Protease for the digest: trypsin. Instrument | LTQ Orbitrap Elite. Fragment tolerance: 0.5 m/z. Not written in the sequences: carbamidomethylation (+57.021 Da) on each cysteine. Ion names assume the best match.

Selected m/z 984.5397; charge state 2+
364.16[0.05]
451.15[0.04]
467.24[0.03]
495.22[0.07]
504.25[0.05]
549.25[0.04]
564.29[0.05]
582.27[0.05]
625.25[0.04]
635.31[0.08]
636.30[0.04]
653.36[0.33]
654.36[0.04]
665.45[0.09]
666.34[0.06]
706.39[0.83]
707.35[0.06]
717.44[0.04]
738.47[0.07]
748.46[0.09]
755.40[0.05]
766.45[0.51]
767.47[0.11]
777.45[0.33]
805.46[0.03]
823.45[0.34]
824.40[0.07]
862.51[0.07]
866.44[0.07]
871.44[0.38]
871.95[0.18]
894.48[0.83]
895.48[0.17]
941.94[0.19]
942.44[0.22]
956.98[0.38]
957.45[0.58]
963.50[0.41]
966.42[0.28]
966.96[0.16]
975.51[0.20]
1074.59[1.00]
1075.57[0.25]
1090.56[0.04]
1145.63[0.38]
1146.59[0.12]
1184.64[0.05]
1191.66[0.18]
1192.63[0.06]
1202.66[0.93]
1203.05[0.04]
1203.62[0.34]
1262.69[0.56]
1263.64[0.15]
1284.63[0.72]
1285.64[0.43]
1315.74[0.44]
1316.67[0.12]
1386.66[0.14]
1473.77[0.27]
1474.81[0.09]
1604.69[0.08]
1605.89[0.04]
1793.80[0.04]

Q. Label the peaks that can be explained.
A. 451.15: y3; 706.39: y6; 777.45: y7; 1074.59: y10; 1145.63: y11; 1202.66: y12; 1315.74: y13; 1386.66: y14; 1473.77: y15; 871.44: y17^2; 364.16: b3; 495.22: b4; 582.27: b5; 653.36: b6; 766.45: b7; 823.45: b8; 894.48: b9; 1191.66: b12; 1262.69: b13; 504.25: y4-H2O; 1184.64: y12-H2O; 862.51: y17-H2O^2; 564.29: b5-H2O; 635.31: b6-H2O; 748.46: b7-H2O; 805.46: b8-H2O; 963.50: b10-H2O; 467.24: a4; 625.25: a6; 738.47: a7; 866.44: a9; 975.51: prec-H2O^2; 654.36: b6 13C; 707.35: y6 13C; 767.47: b7 13C; 824.40: b8 13C; 895.48: b9 13C; 1075.57: y10 13C; 1146.59: y11 13C; 1192.63: b12 13C; 1263.64: b13 13C; 1316.67: y13 13C; 1474.81: y15 13C

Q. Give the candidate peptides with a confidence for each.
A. LLHMSALGASPIAPSAYLR
Conf.: 0.99

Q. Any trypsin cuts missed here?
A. Zero missed sites.